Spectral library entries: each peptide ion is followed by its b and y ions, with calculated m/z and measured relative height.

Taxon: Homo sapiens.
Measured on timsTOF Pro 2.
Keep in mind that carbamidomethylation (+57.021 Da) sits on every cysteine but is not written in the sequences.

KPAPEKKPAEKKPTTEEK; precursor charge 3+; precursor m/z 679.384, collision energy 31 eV
(960.536 33) y(8)
(954.525 29) y(17)^2+
(905.999 84) y(16)^2+
(880.999 28) b(16)^2+
(832.441 29) y(7)
(704.346 100) y(6)
(607.293 99) y(5)
(602.856 58) b(11)^2+
(523.287 99) b(5)

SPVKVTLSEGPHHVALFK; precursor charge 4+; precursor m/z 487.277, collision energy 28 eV
(1534.838 24) y(14)
(1435.769 61) y(13)
(1334.722 29) y(12)
(1221.637 12) y(11)
(1005.563 34) y(9)
(851.489 41) y(7)
(831.970 62) y(15)^2+
(812.488 42) b(8)
(767.922 23) y(14)^2+
(718.388 59) y(13)^2+
(714.430 12) y(6)
(685.365 52) b(13)^2+
(612.372 99) b(6)
(611.322 55) y(11)^2+
(567.806 32) y(10)^2+
(511.324 50) b(5)
(503.285 100) y(9)^2+
(478.302 27) y(4)
(474.774 11) y(8)^2+
(426.248 96) y(7)^2+
(412.255 52) b(4)
(407.265 25) y(3)
(357.719 27) y(6)^2+
(294.181 13) y(2)
(284.160 34) b(3)

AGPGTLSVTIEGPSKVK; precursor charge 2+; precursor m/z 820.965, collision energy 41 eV
(1512.863 90) y(15)
(1257.741 22) y(12)
(1144.657 57) y(11)
(1057.625 38) y(10)
(958.557 100) y(9)
(857.509 18) y(8)
(744.425 60) y(7)
(683.372 58) b(8)
(615.382 97) y(6)
(584.304 85) b(7)
(558.361 20) y(5)
(497.272 63) b(6)
(384.188 70) b(5)
(374.276 87) y(3)

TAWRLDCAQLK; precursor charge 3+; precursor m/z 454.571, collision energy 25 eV
(974.451 28) b(8)
(847.434 29) y(7)
(743.383 62) b(6)
(630.830 55) y(10)^2+
(619.323 71) y(5)
(595.311 100) y(9)^2+
(515.273 67) b(4)
(502.271 13) y(8)^2+
(459.293 47) y(4)
(260.197 44) y(2)

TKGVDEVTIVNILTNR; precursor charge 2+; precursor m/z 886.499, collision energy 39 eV
(1597.880 3) b(15)
(1542.849 38) y(14)
(1485.827 15) y(13)
(1483.837 3) b(14)
(1386.759 31) y(12)
(1382.789 11) b(13)
(1271.732 33) y(11)
(1269.705 29) b(12)
(1156.621 17) b(11)
(1142.689 41) y(10)
(1043.621 100) y(9)
(1042.578 38) b(10)
(943.509 49) b(9)
(942.573 59) y(8)
(830.425 35) b(8)
(829.489 63) y(7)
(730.421 68) y(6)
(729.378 75) b(7)
(630.309 62) b(6)
(616.378 28) y(5)
(503.294 72) y(4)
(501.267 80) b(5)
(390.210 81) y(3)
(386.240 42) b(4)
(289.162 8) y(2)
(287.171 8) b(3)
(230.150 38) b(2)
(175.119 16) y(1)

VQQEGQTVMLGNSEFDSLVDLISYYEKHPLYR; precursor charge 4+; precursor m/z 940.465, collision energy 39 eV
(1501.695 83) b(14)
(1445.210 52) y(24)^2+
(1379.690 36) y(23)^2+
(1355.674 13) y(10)
(1323.148 28) y(22)^2+
(1294.637 15) y(21)^2+
(1268.642 48) y(9)
(1237.616 35) y(20)^2+
(1194.099 88) y(19)^2+
(1171.578 36) b(11)
(1129.578 100) y(18)^2+
(1114.556 13) b(10)
(1105.579 31) y(8)
(1056.044 33) y(17)^2+
(1001.472 36) b(9)
(998.531 19) y(16)^2+
(898.473 36) y(14)^2+
(870.432 13) b(8)
(771.363 59) b(7)
(685.378 15) y(5)
(634.825 48) y(9)^2+
(548.319 64) y(4)
(485.235 36) b(4)
(471.761 43) y(7)^2+
(356.193 13) b(3)
(228.134 64) b(2)

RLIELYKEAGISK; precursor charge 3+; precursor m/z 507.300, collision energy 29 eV
(1137.615 8) y(10)
(916.561 9) b(7)
(788.466 9) b(6)
(732.425 55) y(7)
(643.877 36) b(11)^2+
(625.403 42) b(5)
(604.330 75) y(6)
(587.335 41) b(10)^2+
(558.824 70) b(9)^2+
(523.306 49) b(8)^2+
(512.319 57) b(4)
(475.287 54) y(5)
(448.248 100) y(8)^2+
(383.277 9) b(3)
(366.716 41) y(7)^2+
(347.229 27) y(3)

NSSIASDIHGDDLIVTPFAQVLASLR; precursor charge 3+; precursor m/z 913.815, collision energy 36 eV
(1638.797 64) b(16)
(1537.749 14) b(15)
(1438.681 33) b(14)
(1325.597 16) b(13)
(1301.758 13) y(12)
(1269.682 17) y(24)^2+
(1202.689 14) y(11)
(1169.624 30) y(22)^2+
(1101.641 32) y(10)
(1090.589 13) y(20)^2+
(1004.589 28) y(9)
(857.520 16) y(8)
(819.902 39) b(16)^2+
(786.483 30) y(7)
(719.844 43) b(14)^2+
(663.302 55) b(13)^2+
(658.425 29) y(6)
(606.760 26) b(12)^2+
(601.848 100) y(11)^2+
(559.356 75) y(5)
(551.324 70) y(10)^2+
(473.235 47) b(5)
(446.272 17) y(4)
(402.198 55) b(4)

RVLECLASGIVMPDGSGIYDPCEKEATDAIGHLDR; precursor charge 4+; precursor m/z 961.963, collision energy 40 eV
(1502.195 14) y(28)^2+
(1329.702 12) b(12)
(1324.630 12) b(24)^2+
(1324.092 95) y(24)^2+
(1260.582 31) b(23)^2+
(1258.572 69) y(23)^2+
(1198.661 47) b(11)
(1152.532 14) y(21)^2+
(1099.593 14) b(10)
(1080.505 62) y(19)^2+
(986.509 49) b(9)
(896.458 16) y(8)
(856.407 85) y(15)^2+
(842.455 28) b(7)
(771.418 54) b(6)
(771.394 44) b(14)^2+
(713.881 37) b(13)^2+
(710.394 52) y(6)
(658.334 48) b(5)
(599.834 100) b(11)^2+
(597.310 16) y(5)
(550.300 59) b(10)^2+
(540.289 52) y(4)
(499.257 33) y(9)^2+
(493.758 47) b(9)^2+
(421.731 48) b(7)^2+
(403.230 91) y(3)

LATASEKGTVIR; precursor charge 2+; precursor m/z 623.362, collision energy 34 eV
(1132.632 37) y(11)
(1071.604 11) b(11)
(1061.595 57) y(10)
(960.547 52) y(9)
(958.520 24) b(10)
(889.510 57) y(8)
(802.478 24) y(7)
(673.436 74) y(6)
(545.341 100) y(5)
(488.319 52) y(4)
(444.245 12) b(5)
(286.176 24) b(3)

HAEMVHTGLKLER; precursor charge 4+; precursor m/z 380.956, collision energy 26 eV
(1052.621 6) y(9)
(953.553 2) y(8)
(816.494 18) y(7)
(715.446 24) y(6)
(705.314 4) b(6)
(658.425 23) y(5)
(609.327 2) b(11)^2+
(592.334 10) y(10)^2+
(568.255 30) b(5)
(545.341 50) y(4)
(488.737 5) b(9)^2+
(477.280 10) y(8)^2+
(469.186 68) b(4)
(432.195 15) b(8)^2+
(417.246 100) y(3)
(408.751 16) y(7)^2+
(403.684 24) b(7)^2+
(358.227 9) y(6)^2+
(353.160 27) b(6)^2+
(338.146 56) b(3)
(304.162 31) y(2)
(284.631 17) b(5)^2+

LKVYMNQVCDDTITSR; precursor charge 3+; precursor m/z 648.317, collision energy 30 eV
(967.415 57) y(8)
(877.460 11) b(7)
(692.357 15) y(6)
(635.359 24) b(5)
(577.330 32) y(5)
(504.318 24) b(4)
(363.199 100) y(3)